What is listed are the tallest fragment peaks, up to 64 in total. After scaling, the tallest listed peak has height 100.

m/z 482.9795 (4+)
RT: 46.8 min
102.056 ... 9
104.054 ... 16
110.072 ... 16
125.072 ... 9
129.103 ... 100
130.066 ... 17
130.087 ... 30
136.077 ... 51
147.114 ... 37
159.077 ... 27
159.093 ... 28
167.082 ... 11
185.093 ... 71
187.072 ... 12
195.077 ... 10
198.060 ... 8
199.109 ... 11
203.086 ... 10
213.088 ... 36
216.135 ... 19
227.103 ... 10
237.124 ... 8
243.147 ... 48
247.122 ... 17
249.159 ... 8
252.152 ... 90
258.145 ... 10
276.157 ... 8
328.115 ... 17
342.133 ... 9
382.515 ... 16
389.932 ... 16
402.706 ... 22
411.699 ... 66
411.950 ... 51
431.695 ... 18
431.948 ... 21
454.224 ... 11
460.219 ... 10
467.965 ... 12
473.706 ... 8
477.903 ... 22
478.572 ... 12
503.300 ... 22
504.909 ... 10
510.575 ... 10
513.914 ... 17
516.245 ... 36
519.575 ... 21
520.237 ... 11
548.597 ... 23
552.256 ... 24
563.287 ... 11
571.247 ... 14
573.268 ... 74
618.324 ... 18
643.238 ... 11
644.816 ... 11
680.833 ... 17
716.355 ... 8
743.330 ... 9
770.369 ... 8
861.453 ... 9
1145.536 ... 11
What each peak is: y1 +K = 147.11; y4 +ERA = 503.30; y4^2+ = 252.15; y5 +D = 618.32; y6^2+ +W = 402.71; y7^2+ +D = 460.22; y9 +PE = 1145.54; y9^2+ = 573.27; y9^3+ = 382.52; y11^2+ +SK = 680.83; y11^3+ = 454.22; y12^2+ +A = 716.36; y12^3+ = 477.90; y13^3+ +D = 516.25; y14^3+ +P = 548.60; y14^4+ = 411.70; y1-H2O = 129.10; y1-NH3 = 130.09; y4-H2O^2+ = 243.15; a2 = 258.15; internal DPD = 328.12; internal PED = 342.13; internal PEDWD = 643.24; immonium E = 102.06; immonium W = 159.09; y14^4+ iso1 = 411.95
Candidate: [Acetyl]-KDPDASKPEDWDERAK (probable, 90%)
Explained intensity: 56%
Bond coverage: 10 of 15
Source protein: Calreticulin (CALR, P27797)
Position in protein: 209-224
Protein's organism: Homo sapiens

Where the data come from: Species of origin: Homo sapiens. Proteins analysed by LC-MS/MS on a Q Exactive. The sample: method: Q Exactive, LC-MS/MS. The spectra were recorded with HCD fragmentation.